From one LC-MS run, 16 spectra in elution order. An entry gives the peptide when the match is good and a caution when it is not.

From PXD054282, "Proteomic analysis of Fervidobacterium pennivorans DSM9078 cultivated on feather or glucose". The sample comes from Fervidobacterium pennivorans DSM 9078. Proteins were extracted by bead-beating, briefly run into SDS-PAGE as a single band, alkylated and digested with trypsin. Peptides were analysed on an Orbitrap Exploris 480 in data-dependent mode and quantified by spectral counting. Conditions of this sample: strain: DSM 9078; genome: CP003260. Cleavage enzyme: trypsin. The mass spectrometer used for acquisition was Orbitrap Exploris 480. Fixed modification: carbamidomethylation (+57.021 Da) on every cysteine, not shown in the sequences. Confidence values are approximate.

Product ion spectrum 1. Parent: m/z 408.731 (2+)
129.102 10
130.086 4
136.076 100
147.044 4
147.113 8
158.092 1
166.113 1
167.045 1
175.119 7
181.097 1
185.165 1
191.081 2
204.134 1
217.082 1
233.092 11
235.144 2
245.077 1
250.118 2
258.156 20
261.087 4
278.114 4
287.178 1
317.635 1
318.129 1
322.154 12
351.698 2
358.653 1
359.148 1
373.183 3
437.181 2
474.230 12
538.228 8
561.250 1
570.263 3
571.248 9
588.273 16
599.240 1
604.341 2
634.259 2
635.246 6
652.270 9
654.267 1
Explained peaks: 129.102 is y1-H2O | 147.113 is y1 | 130.086 is y1-NH3 | 373.183 is b3 | 217.082 is b2
Suggested sequence: ESRPLSK
Conf.: 30%

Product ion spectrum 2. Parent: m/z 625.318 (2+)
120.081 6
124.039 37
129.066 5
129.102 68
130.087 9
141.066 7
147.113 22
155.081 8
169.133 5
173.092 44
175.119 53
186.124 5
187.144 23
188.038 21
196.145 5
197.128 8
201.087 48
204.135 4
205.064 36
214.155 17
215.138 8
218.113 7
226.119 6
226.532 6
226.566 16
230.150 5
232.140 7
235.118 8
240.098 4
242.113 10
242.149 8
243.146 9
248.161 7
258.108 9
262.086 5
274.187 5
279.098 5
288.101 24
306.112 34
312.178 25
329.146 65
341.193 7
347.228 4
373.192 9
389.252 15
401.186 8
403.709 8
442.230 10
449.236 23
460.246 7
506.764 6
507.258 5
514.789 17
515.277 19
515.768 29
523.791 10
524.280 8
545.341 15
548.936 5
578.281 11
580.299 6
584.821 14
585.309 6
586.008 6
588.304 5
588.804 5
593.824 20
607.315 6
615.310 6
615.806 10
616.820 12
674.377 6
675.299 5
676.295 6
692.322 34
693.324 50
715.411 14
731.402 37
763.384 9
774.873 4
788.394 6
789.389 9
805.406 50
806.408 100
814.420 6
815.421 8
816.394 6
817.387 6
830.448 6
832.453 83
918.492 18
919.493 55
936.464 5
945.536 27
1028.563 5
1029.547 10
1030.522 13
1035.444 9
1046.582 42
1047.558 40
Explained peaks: 806.408 is y6 isotope | 329.146 is b3 | 919.493 is y7 isotope | 175.119 is y1 | 805.406 is y6 | 693.324 is y5 isotope | 201.087 is b2 | 173.092 is a2 | 692.322 is y5 | 312.178 is y2 | 449.236 is y3 | 918.492 is y7 | 578.281 is y4 | 615.806 is prec-NH3++ isotope | 442.230 is b4 | 615.310 is prec-NH3++ | 675.299 is y5-NH3 | 588.804 is y9++ isotope | 588.304 is y9++
Suggested sequence: AEQILNEHHR via the M+3 peak
Conf.: 90%
Cleavages seen: 9 of 9
Organism: Fervidobacterium pennivorans

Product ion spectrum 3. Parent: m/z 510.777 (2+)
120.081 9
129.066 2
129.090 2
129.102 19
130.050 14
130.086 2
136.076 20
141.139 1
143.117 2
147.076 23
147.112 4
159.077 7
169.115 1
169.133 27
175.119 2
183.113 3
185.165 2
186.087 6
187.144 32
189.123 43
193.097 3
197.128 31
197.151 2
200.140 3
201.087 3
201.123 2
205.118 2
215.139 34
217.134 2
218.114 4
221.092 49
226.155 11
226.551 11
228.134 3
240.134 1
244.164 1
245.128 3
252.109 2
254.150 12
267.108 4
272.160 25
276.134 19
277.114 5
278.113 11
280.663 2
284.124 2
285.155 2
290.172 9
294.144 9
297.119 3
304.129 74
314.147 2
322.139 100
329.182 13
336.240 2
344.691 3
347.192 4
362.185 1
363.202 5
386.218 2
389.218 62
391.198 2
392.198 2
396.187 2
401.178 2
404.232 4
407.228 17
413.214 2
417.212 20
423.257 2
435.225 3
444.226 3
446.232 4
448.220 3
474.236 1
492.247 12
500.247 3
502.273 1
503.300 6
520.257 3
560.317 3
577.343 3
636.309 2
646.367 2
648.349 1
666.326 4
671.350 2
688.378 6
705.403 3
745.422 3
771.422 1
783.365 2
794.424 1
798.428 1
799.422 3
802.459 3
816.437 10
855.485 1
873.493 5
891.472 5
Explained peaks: 816.437 is b7 | 120.081 is imm. F | 503.300 is b4 | 688.378 is b6 | 404.232 is b3 | 500.247 is y5-H2O | 344.691 is b6++ | 560.317 is b5 | 671.350 is b6-NH3 | 205.118 is y2 | 386.218 is b3-H2O | 280.663 is b5++ | 798.428 is b7-H2O
Suggested sequence: KFQVGQQVS
Conf.: 50%

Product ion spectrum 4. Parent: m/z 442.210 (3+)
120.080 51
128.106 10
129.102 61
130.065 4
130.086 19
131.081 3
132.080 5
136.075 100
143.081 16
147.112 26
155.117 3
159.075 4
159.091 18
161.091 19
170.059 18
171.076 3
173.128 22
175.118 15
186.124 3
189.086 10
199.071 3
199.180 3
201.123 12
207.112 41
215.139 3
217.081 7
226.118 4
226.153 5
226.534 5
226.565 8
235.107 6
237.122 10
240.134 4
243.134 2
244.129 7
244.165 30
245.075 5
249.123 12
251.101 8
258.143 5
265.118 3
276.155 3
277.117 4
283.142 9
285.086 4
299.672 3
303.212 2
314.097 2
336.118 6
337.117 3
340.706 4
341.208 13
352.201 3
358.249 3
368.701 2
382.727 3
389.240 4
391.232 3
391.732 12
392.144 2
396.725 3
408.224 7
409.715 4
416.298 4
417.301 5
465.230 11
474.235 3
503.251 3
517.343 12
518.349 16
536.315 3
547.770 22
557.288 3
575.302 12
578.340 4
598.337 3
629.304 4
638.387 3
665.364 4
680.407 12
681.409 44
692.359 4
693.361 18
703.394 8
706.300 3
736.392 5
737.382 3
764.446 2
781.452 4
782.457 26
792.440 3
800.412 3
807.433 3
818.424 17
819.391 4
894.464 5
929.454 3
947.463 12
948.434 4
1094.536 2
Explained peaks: 129.102 is y1-H2O | 120.080 is imm. F | 147.112 is y1 | 130.086 is y1-NH3 | 159.091 is imm. W | 408.224 is y4 | 736.392 is y7 | 894.464 is y9 | 665.364 is y6 | 536.315 is y5 | 807.433 is y8 | 503.251 is y10-H2O++ | 368.701 is y7++
Suggested sequence: WDESAAEKGGFK
Conf.: 90%
Cleavages seen: 7 of 11
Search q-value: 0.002
Organism: Fervidobacterium pennivorans

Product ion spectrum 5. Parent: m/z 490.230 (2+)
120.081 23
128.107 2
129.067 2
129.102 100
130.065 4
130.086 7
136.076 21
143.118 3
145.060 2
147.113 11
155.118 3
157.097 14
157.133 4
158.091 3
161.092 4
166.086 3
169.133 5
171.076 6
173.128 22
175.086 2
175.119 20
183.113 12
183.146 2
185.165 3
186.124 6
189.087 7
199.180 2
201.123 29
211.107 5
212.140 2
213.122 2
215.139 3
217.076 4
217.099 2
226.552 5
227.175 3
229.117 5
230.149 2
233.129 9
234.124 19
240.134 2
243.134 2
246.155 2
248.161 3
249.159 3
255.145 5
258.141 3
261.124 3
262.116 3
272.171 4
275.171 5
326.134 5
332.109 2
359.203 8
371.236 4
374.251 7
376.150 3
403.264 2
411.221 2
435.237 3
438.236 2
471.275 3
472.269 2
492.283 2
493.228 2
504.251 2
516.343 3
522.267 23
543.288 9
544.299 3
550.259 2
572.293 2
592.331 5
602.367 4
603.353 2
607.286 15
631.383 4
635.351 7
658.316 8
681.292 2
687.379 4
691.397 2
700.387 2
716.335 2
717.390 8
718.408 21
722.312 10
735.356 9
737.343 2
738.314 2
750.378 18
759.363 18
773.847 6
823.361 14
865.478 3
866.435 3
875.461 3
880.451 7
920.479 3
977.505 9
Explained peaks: 129.102 is a2 | 175.119 is y1 | 759.363 is y7-CH4SO | 607.286 is y5 | 157.097 is b2 | 823.361 is y7 | 722.312 is y6 | 543.288 is y5-CH4SO | 658.316 is y6-CH4SO | 258.141 is b3 | 435.237 is y3 | 376.150 is int. DM(+15.99)L | 158.091 is y1-NH3 | 240.134 is b3-H2O | 230.149 is a3 | 550.259 is y4
Suggested sequence: GVTDGDM(+15.99)LR
Conf.: 99%
Cleavages seen: 6 of 8
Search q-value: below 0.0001
Organism: Fervidobacterium pennivorans

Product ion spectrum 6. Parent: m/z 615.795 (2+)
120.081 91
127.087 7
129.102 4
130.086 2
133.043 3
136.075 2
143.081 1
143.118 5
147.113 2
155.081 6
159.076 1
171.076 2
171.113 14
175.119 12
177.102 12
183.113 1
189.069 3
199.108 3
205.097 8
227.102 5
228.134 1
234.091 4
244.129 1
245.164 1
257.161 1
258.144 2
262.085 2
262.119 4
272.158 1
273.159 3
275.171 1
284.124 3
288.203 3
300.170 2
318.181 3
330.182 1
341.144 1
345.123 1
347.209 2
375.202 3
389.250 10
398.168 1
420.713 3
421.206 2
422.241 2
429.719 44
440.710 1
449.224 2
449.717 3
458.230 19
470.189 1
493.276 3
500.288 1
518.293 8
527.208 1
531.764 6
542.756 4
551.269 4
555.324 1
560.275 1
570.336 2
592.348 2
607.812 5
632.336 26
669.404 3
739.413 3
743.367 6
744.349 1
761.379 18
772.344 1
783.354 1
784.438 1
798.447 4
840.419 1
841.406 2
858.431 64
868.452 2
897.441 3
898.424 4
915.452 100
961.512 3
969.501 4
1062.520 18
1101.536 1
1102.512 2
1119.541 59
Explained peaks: 120.081 is imm. F | 129.102 is y1-H2O | 234.091 is a2 | 969.501 is y8 | 133.043 is a1 | 493.276 is y4 | 739.413 is y6 | 147.113 is y1 | 422.241 is y3 | 262.085 is b2 | 258.144 is y2-NH3 | 592.348 is y5 | 868.452 is y7 | 130.086 is y1-NH3 | 275.171 is y2 | 345.123 is b3-H2O | 257.161 is y2-H2O
Suggested sequence: CTTEFVAFQK
Conf.: 98%
Cleavages seen: 8 of 9
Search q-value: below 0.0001
Organism: Fervidobacterium pennivorans

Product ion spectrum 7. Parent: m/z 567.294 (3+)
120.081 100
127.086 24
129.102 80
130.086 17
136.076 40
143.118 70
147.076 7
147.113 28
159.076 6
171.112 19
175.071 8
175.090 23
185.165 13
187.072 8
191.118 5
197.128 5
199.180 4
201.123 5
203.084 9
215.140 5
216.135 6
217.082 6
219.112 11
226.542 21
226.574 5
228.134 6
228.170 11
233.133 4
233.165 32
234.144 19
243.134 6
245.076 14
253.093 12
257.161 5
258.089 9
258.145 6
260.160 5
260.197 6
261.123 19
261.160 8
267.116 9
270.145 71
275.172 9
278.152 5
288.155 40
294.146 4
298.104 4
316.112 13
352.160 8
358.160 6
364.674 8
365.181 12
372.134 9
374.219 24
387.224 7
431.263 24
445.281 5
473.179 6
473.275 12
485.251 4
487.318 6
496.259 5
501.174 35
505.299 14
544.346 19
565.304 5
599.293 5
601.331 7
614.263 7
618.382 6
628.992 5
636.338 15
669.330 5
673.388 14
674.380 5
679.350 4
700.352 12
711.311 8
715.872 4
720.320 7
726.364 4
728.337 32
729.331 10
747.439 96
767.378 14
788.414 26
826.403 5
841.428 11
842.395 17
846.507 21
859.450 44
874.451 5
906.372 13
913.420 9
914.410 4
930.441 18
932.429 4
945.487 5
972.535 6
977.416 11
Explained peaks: 129.102 is y1-H2O | 859.450 is y8 | 728.337 is b6 | 147.113 is y1 | 788.414 is y7 | 431.263 is y4 | 544.346 is y5 | 130.086 is y1-NH3 | 673.388 is y6 | 841.428 is b7 | 228.170 is b2 | 711.311 is b6-NH3 | 364.674 is b6++ | 972.535 is y9 | 216.135 is y4++ | 243.134 is b4++ | 260.197 is y2 | 599.293 is b5 | 485.251 is b4
Suggested sequence: KVPCNEIADELGNLK
Conf.: 99%
Cleavages seen: 11 of 14
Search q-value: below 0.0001
Organism: Fervidobacterium pennivorans

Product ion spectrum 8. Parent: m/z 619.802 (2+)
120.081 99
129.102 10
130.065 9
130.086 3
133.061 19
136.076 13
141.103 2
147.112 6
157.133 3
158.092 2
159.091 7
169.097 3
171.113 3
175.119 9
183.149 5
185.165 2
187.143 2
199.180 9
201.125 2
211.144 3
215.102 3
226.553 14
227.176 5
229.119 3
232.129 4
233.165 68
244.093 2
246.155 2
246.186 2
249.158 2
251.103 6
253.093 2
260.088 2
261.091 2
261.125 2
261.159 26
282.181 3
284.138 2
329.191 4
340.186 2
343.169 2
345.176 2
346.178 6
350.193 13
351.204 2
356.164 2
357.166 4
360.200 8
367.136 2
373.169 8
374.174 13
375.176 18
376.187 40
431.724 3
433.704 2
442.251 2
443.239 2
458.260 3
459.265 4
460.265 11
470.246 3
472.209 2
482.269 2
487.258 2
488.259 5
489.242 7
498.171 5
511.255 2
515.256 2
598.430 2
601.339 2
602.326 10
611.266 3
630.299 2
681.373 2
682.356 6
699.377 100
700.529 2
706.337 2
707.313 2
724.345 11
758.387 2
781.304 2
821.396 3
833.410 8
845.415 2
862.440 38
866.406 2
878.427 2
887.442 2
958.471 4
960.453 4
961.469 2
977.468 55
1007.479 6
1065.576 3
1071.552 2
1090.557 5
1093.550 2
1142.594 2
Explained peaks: 133.061 is y1 | 375.176 is y6-H2O++ | 724.345 is b6 | 199.180 is a2 | 159.091 is imm. W | 1007.479 is b8 | 227.176 is b2 | 232.129 is y2 | 821.396 is b7 | 215.102 is y2-NH3 | 707.313 is b6-NH3 | 706.337 is b6-H2O | 515.256 is y4
Suggested sequence: ILMNHDPWVN
Conf.: 65%

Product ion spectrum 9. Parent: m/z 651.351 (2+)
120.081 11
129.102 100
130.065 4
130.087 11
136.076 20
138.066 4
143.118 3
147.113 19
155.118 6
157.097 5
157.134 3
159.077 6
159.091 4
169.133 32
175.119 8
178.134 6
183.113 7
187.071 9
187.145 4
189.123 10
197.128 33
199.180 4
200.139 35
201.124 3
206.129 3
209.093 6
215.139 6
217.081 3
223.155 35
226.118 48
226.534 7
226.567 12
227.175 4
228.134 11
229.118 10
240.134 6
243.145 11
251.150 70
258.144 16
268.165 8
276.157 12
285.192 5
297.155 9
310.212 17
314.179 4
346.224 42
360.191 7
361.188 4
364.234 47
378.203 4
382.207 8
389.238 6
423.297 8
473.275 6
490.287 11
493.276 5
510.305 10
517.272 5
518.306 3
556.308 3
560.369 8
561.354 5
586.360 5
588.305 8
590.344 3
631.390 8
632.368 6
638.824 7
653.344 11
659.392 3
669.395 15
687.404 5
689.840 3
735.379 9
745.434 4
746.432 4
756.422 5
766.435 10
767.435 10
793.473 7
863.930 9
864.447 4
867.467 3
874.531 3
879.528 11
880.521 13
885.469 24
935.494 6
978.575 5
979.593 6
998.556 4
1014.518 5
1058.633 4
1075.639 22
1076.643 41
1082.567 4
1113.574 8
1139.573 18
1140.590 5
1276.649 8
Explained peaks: 129.102 is a2 | 885.469 is b9 | 669.395 is b7 | 189.123 is y2 | 1113.574 is b11 | 157.097 is b2 | 756.422 is b8 | 998.556 is b10 | 867.467 is b9-H2O | 556.308 is b6
Suggested sequence: VGGVKDLSEIDAV
Conf.: 70%

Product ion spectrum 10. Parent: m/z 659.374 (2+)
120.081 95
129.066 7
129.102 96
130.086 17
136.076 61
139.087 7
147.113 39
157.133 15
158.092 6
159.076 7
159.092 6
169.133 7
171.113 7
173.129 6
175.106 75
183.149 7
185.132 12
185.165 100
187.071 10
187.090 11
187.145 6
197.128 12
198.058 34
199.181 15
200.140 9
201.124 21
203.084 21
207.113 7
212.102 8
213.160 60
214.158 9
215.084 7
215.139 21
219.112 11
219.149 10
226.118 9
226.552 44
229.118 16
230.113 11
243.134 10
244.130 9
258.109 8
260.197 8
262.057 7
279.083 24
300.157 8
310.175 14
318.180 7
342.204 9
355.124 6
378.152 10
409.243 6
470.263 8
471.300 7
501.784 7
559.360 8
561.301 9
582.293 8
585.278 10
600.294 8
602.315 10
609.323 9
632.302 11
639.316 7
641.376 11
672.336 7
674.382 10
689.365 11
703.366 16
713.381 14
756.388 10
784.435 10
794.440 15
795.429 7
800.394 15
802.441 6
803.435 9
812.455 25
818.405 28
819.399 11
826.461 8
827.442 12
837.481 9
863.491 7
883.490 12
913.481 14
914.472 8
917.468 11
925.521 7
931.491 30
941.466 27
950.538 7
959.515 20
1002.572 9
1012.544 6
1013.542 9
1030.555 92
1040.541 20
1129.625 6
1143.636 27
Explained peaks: 185.165 is a2 | 120.081 is imm. F | 1030.555 is b9 | 175.106 is y2 | 213.160 is b2 | 1143.636 is b10 | 812.455 is b7 | 959.515 is b8 | 794.440 is b7-H2O | 713.381 is b6 | 585.278 is b5 | 342.204 is b3 | 1013.542 is b9-NH3 | 470.263 is b4 | 795.429 is b7-NH3 | 318.180 is int. VFA | 1012.544 is b9-H2O
Suggested sequence: LVEQDKVFAIVG
Conf.: 99%
Cleavages seen: 9 of 11
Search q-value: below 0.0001
Organism: Fervidobacterium pennivorans

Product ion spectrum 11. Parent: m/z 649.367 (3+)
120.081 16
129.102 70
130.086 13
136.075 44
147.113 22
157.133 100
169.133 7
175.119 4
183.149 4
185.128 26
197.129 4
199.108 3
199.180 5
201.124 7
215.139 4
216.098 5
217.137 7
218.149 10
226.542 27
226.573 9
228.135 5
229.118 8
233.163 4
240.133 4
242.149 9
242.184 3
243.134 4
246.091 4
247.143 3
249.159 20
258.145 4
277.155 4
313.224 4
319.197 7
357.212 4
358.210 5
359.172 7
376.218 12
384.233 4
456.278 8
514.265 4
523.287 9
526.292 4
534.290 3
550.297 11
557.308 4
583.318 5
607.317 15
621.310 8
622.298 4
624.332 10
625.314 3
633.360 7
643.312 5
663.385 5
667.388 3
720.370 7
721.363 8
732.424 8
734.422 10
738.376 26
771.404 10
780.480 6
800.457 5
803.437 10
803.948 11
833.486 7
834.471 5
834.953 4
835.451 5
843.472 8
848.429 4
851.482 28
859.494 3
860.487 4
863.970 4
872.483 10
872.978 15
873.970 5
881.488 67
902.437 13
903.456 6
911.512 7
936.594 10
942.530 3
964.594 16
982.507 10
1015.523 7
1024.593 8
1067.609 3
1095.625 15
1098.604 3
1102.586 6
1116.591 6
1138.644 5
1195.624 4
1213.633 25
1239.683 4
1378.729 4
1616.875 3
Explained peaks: 157.133 is a2 | 129.102 is y1-H2O | 881.488 is y17++ | 738.376 is y7 | 185.128 is b2 | 147.113 is y1 | 120.081 is imm. F | 964.594 is b10 | 1095.625 is b11 | 872.978 is y17-NH3++ | 130.086 is y1-NH3 | 376.218 is y4 | 982.507 is y9 | 872.483 is y17-H2O++ | 803.437 is y15++ | 218.149 is y2 | 936.594 is a10 | 624.332 is y6 | 523.287 is y5 | 242.149 is b3 | 833.486 is b9-H2O | 359.172 is int. MIN | 201.124 is y2-NH3 | 169.133 is int. PV-CO | 319.197 is y3 | 720.370 is y7-H2O | 228.135 is int. IN | 834.471 is b9-NH3 | 216.098 is int. NT | 358.210 is y4-H2O | 197.129 is int. PV | 1378.729 is y13 | 384.233 is int. GVAR
Suggested sequence: AIGVARPVSIMINTFGTAK
Conf.: 99%
Cleavages seen: 13 of 18
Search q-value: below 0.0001
Organism: Fervidobacterium pennivorans

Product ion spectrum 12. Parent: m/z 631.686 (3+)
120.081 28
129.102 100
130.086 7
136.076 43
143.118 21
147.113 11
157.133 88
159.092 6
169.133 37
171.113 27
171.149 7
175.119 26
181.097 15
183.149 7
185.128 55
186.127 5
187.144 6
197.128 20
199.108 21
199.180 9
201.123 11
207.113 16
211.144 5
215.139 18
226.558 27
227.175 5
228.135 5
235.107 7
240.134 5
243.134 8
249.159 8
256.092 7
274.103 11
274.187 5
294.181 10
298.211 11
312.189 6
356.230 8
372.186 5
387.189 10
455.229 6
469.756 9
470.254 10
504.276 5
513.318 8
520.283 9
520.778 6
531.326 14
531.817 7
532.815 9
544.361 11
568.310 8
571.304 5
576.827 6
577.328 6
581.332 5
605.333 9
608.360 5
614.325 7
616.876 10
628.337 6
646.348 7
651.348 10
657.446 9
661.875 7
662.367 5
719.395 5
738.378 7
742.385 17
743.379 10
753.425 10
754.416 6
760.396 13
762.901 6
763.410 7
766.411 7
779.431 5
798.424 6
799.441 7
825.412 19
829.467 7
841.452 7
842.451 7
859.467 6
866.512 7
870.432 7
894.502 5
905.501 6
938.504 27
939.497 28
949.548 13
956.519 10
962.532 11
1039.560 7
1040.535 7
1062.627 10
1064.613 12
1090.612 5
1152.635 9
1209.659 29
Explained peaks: none
Suggested sequence: no peptide assigned

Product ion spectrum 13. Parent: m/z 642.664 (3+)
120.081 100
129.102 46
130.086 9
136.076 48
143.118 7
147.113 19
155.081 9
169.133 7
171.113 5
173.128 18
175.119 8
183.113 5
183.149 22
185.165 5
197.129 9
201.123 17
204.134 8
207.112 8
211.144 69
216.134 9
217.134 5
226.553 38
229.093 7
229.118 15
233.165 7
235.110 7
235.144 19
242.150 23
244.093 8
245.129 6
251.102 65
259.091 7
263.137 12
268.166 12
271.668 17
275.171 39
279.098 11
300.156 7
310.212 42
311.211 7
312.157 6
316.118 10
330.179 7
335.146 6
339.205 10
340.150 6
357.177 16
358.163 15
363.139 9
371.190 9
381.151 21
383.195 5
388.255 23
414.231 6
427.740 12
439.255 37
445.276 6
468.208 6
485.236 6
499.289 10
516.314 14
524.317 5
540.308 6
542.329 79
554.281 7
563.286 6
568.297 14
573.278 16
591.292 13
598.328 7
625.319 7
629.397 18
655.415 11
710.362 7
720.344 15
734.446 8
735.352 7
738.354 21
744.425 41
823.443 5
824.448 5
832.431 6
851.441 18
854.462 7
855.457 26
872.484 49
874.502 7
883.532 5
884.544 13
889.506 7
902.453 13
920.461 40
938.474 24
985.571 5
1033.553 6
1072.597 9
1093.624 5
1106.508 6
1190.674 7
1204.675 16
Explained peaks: 120.081 is imm. F | 542.329 is y6 | 251.102 is a2 | 872.484 is y9-NH3 | 136.076 is imm. Y | 129.102 is y1-H2O | 275.171 is y3 | 388.255 is y4 | 242.150 is int. GIA | 147.113 is y1 | 271.668 is y6++ | 1204.675 is y12 | 268.166 is int. LPG | 279.098 is b2 | 655.415 is y7 | 339.205 is int. PGIA | 130.086 is y1-NH3 | 204.134 is y2 | 889.506 is y9 | 330.179 is int. NSK | 445.276 is y5 | 824.448 is y16++
Suggested sequence: DYNNSKPFASFLPGIAGK
Conf.: 99%
Cleavages seen: 10 of 17
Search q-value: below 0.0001
Organism: Fervidobacterium pennivorans

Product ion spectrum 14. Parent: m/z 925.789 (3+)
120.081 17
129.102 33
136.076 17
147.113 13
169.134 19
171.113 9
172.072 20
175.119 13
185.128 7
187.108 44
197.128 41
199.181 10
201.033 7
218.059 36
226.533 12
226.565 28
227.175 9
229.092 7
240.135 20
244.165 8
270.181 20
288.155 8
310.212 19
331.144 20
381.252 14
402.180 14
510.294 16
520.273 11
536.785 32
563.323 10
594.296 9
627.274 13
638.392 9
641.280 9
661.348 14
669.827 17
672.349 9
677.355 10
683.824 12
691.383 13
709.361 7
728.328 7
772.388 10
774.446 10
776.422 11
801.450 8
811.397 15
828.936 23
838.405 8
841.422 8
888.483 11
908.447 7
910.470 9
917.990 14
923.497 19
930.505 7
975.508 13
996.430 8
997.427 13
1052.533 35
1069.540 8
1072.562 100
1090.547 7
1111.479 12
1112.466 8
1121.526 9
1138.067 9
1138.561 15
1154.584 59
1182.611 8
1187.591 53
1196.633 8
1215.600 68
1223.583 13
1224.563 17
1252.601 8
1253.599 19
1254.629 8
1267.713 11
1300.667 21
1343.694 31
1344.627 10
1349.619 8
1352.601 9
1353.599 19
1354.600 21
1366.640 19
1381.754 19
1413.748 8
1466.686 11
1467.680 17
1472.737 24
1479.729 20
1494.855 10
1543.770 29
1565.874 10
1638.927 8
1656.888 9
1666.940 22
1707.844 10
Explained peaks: 1154.584 is y11 | 1187.591 is y21++ | 218.059 is b2 | 129.102 is y1-H2O | 331.144 is b3 | 1381.754 is y13 | 136.076 is imm. Y | 120.081 is imm. F | 1138.561 is y20++ isotope | 811.397 is y8 | 402.180 is b4 | 147.113 is y1 | 691.383 is y13++ | 520.273 is y6 | 910.470 is y9 | 1138.067 is y20++
Suggested sequence: GCLAVMDYLEQNKVPFVYQGAGTSK
Conf.: 90%
Cleavages seen: 10 of 24
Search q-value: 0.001
Organism: Fervidobacterium pennivorans

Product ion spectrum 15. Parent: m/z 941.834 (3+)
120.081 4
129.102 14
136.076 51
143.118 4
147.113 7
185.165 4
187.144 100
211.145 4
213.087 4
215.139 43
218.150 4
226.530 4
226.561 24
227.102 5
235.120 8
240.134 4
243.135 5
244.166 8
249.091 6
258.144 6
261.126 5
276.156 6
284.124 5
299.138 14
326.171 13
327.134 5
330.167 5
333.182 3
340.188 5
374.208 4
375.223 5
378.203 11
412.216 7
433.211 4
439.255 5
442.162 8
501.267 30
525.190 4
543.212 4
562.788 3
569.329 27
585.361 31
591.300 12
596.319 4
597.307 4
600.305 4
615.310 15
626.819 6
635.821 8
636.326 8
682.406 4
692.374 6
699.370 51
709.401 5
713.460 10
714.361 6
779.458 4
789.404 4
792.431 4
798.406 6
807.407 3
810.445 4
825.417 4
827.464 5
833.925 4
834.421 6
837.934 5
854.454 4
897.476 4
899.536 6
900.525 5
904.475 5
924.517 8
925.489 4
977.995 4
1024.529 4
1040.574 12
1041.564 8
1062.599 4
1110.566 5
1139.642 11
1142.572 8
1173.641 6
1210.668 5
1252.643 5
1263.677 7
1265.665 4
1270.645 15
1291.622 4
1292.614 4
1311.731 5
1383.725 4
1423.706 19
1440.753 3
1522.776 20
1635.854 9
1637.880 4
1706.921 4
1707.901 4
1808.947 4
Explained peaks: 136.076 is imm. Y | 501.267 is y5 | 1270.645 is b13 | 615.310 is y6 | 591.300 is b12-H2O++ | 1040.574 is y10 | 1139.642 is y11 | 235.120 is b2 | 636.326 is b13++ isotope | 635.821 is b13++ | 1142.572 is b11 | 412.216 is int. PGEK | 834.421 is b17-H2O++ isotope | 692.374 is b14++ | 626.819 is b13-H2O++ | 798.406 is b16-H2O++ | 709.401 is b6 | 284.124 is int. PGE | 1210.668 is y12 | 1311.731 is y13 | 1252.643 is b13-H2O | 827.464 is y8 | 330.167 is y3-NH3 | 596.319 is b5 | 218.150 is y2 | 597.307 is y6-H2O | 897.476 is b8 | 1383.725 is b14 | 833.925 is b17-H2O++ | 600.305 is b12++ | 810.445 is b7 | 792.431 is b7-H2O | 1440.753 is y14 | 562.788 is b11-H2O++ | 807.407 is b16++
Suggested sequence: HPVYVLTSSGTGALETAVVNLVNPGEKA
Conf.: 99%
Cleavages seen: 17 of 27
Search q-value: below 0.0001
Organism: Fervidobacterium pennivorans

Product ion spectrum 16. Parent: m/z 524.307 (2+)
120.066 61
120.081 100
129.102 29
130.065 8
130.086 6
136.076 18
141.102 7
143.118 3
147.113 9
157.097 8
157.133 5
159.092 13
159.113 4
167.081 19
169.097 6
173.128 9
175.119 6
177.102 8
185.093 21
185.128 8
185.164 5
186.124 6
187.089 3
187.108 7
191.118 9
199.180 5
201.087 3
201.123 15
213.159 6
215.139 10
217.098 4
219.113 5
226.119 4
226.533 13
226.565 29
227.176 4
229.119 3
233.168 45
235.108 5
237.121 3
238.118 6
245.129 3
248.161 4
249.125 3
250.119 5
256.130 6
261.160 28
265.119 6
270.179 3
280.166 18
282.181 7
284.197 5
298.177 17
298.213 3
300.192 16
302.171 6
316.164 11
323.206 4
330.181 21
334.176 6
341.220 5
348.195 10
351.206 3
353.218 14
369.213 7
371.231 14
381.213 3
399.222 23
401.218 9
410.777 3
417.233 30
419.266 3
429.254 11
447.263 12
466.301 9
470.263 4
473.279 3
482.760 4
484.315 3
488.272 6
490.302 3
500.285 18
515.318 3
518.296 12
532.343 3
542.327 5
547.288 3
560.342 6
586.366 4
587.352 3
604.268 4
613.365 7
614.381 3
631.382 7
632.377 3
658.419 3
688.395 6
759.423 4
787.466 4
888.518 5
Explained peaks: 120.081 is imm. F | 120.066 is y1 | 233.168 is a2 | 417.233 is y4 | 261.160 is b2 | 399.222 is y4-H2O | 330.181 is b3-H2O | 185.093 is int. PS | 167.081 is int. PS-H2O | 280.166 is int. PSL-H2O | 298.177 is int. PSL | 300.192 is int. SVL | 201.123 is int. SL | 371.231 is int. SVLA | 447.263 is b4 | 429.254 is b4-H2O | 316.164 is int. FSV-H2O | 215.139 is y2-H2O | 348.195 is b3 | 173.128 is int. SL-CO | 157.097 is int. PS-CO | 185.128 is int. LA | 187.108 is int. SV | 613.365 is b6-H2O | 369.213 is int. LAPS | 631.382 is b6 | 282.181 is int. LAP | 141.102 is int. AP-CO | 302.171 is y3-H2O | 213.159 is int. VL | 334.176 is int. FSV | 560.342 is b5 | 488.272 is y5 | 256.130 is int. APS | 169.097 is int. AP | 238.118 is int. APS-H2O | 235.108 is int. FS | 157.133 is int. LA-CO | 284.197 is int. VLA | 542.327 is b5-H2O | 185.164 is int. VL-CO | 470.263 is y5-H2O | 159.113 is int. SV-CO | 787.466 is y8 | 217.098 is int. FS-H2O | 419.266 is a4
Suggested sequence: IFSVLAPSLT
Conf.: 99%
Cleavages seen: 6 of 9
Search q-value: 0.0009
Organism: Fervidobacterium pennivorans